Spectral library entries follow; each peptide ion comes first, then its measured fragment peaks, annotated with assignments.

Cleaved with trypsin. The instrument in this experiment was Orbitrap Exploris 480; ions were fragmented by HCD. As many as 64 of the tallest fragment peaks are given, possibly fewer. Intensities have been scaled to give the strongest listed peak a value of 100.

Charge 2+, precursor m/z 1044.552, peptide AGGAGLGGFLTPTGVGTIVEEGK
131.851	4	?
186.087	6	b3
204.134	11	y2
243.109	5	internal GGAG
254.150	5	?
269.125	6	?
286.151	7	a5
311.171	3	?
314.146	14	b5
315.167	6	y3-H2O
325.187	9	?
328.198	6	?
333.177	9	y3
356.193	7	?
382.208	13	?
399.235	25	a6
409.219	6	b6-H2O
416.192	5	?
427.230	11	b6
439.229	4	?
444.208	6	y4-H2O
456.256	6	a7
458.239	5	?
462.219	15	y4
466.240	11	b7-H2O
484.251	4	b7
495.257	4	?
513.273	6	a8
523.262	12	b8-H2O
529.276	4	?
541.273	5	b8
561.287	22	y5
586.298	4	?
608.340	6	?
626.352	5	?
643.319	4	?
660.346	9	a9
670.330	19	b9-H2O
674.371	9	y6
688.340	11	b9
707.407	4	?
725.418	7	?
756.405	4	?
771.377	4	?
773.430	4	a10
775.419	6	y7
783.414	11	b10-H2O
801.424	6	b10
832.440	30	y8
854.461	5	?
884.461	13	b11-H2O
902.472	7	b11
931.507	5	y9
983.503	6	?
988.530	15	y10
1089.578	6	y11
1168.620	9	y12-H2O
1186.630	100	y12
1269.668	4	y13-H2O
1287.677	37	y13
1400.761	17	y14
1547.832	5	y15
1604.851	7	y16
1661.871	13	y17
How sure: 0.99